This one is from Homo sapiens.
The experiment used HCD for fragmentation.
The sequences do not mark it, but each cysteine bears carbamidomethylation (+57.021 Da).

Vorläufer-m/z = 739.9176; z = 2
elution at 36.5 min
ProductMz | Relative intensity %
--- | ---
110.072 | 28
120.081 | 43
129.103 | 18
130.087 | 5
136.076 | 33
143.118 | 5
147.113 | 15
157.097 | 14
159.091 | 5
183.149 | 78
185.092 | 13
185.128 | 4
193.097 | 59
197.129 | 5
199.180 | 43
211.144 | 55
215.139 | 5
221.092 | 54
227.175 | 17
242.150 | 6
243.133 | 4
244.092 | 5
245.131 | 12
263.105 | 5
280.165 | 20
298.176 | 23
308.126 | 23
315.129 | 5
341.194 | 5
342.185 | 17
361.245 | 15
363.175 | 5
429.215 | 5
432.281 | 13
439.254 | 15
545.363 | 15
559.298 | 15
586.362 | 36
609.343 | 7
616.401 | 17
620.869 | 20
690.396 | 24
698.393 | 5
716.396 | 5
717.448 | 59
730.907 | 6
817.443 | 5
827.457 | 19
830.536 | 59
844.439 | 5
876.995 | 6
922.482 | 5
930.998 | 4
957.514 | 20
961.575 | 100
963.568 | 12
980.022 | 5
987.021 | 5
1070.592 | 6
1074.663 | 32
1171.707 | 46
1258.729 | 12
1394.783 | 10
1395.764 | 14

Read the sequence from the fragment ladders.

The precursor is at m/z 739.9176, its charge is 2+, and its neutral mass is 1477.821 Da.

y ions: C-terminus first, starting mass water plus a proton (19.018):
y1 147.113: +128.095 = K
y3 361.245: +214.132 = possibly L/I + T
y4 432.281: +71.036 = A
y5 545.363: +113.082 = L/I
y6 616.401: +71.038 = A
y7 717.448: +101.047 = T
y8 830.536: +113.088 = L/I
y9 961.575: +131.039 = M
y10 1074.663: +113.088 = L/I
y11 1171.707: +97.044 = P
y12 1258.729: +87.022 = S
The whole peptide (MH+) lies 220.10 above the last y ion, matching possibly G + Y

b ladder, starting at 1.007 for a proton, read from the N-terminus:
b2 221.092: +220.085 = possibly G + Y
b3 308.126: +87.034 = S

So far the sequence reads {220.085}SPLMLTALA{214.132}K, with masses in place of the unread parts. Mass does not tell L from I, so L stands for either.

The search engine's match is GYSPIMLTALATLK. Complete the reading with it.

220.085: GY, 220.085 by calculation
214.132: TL, 214.132 by calculation
Peptide mass: 1477.821 Da (calculated).

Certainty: 99%
Marked peaks:
961.575	y9+
183.149	internal PI-CO
717.448	y7+
193.097	a2+
830.536	y8+
211.144	internal PI
221.092	b2+
1171.707	y11+
586.362	y11++
136.076	imm Y
1074.663	y10+
308.126	b3+
298.176	internal SPI
620.869	y12-H2O++
280.165	internal SPI-H2O
129.103	y1-H2O+
616.401	y6+
342.185	internal PIM
545.363	y5+
361.245	y3+
147.113	y1+
157.097	internal SP-CO
432.281	y4+
185.092	internal SP
245.131	internal IM
1258.729	y12+
730.907	precursor-H2O++
429.215	internal SPIM
197.129	internal LT-H2O
130.087	y1-NH3+
215.139	internal LT
185.128	internal AL